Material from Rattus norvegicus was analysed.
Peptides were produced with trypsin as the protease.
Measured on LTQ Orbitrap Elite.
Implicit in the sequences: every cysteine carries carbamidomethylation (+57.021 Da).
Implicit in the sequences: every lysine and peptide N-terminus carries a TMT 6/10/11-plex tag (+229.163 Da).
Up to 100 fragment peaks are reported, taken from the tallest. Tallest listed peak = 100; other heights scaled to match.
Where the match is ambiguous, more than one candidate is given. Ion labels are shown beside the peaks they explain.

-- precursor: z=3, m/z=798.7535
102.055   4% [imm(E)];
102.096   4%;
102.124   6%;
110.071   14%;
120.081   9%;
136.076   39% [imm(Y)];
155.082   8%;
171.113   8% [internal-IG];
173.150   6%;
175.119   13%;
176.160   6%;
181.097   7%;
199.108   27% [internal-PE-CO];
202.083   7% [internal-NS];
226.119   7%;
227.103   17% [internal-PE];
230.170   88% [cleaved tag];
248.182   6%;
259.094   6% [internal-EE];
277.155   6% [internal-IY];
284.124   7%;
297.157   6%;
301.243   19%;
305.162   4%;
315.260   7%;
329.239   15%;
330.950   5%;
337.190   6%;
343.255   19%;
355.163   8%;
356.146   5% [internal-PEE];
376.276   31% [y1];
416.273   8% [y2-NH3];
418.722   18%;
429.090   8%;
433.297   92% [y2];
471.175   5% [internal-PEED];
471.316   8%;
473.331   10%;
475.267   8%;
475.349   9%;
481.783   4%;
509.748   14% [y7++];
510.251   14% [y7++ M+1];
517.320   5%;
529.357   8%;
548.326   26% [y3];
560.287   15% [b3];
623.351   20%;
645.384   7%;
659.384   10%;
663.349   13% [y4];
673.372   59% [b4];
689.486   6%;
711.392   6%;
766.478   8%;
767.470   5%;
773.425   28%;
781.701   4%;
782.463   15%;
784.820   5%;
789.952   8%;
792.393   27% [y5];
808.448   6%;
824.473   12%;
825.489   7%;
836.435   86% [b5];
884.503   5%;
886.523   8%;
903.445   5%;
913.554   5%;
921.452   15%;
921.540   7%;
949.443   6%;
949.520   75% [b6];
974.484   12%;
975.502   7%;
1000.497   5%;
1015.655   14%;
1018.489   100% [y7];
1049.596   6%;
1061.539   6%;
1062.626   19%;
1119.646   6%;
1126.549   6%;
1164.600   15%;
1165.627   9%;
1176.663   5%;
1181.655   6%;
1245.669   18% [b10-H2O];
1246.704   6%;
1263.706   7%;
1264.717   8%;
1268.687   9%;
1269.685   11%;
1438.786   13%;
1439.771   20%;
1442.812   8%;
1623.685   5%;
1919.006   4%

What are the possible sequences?
ENSIYLIGGSIPEEDDGK
Posterior probability: 99%

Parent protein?
Omega-amidase NIT2 (Nit2, Q497B0), residues 75 to 92.

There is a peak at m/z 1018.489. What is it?
That peak, m/z 1018.489, is y7: the last 7 residues (PEEDDGK), charge 1+.